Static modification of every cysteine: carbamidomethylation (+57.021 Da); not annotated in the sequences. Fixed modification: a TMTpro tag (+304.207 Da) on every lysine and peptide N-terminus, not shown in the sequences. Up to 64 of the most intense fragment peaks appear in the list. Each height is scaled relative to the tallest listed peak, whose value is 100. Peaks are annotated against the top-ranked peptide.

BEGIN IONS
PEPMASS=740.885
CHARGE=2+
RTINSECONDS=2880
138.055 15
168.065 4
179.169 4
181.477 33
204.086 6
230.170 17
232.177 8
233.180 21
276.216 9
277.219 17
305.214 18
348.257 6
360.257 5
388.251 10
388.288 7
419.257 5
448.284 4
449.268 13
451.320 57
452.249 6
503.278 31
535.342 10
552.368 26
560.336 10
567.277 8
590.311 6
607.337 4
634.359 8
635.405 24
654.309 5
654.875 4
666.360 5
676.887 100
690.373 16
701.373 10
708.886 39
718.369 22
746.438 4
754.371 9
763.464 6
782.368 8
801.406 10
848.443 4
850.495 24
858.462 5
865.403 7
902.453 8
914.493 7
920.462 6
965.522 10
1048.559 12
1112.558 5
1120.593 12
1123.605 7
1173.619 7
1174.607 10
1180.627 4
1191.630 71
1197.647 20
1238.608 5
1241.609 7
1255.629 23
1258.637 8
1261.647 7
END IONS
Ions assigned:
y1 +K: 451.320
y2 +T: 552.368
y5 +SQM(ox): 914.493
b1 +M(ox): 452.249
b2 +D: 567.277
b3 +S: 654.309
b4 +Q: 782.368
y2-NH3: 535.342
y3-CH4SO: 635.405
y4-CH4SO: 763.464
y5-CH4SO: 850.495
y6-CH4SO: 965.522
b2-CH4SO: 503.278
b3-CH4SO: 590.311
b4-CH4SO: 718.369
b5-CH4SO: 865.403
a4: 754.371
precursor-CH4SO++: 708.886
cleaved tag: 305.214
First choice: M(ox)DSQM(ox)TK
Confidence: 90%
Other possibilities: n/a
Mods: oxidation on M1 and oxidation on M5; Formula: C48[13C]14H107N11[15N]4O21S2; Calculated monoisotopic mass: 1479.7558 Da; Bond coverage: 6 of 6; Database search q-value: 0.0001; Measured neutral mass: 1479.755 Da

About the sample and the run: Species in the dataset: Homo sapiens and Mus musculus. Conditions of this sample: run type: fraction series; material: hippocampus; tmt channels: wild type and Crbn knockout mice (4 each); fraction: 7. Proteolysis was carried out with trypsin. Precursors were fragmented using HCD; instrument: Orbitrap Eclipse.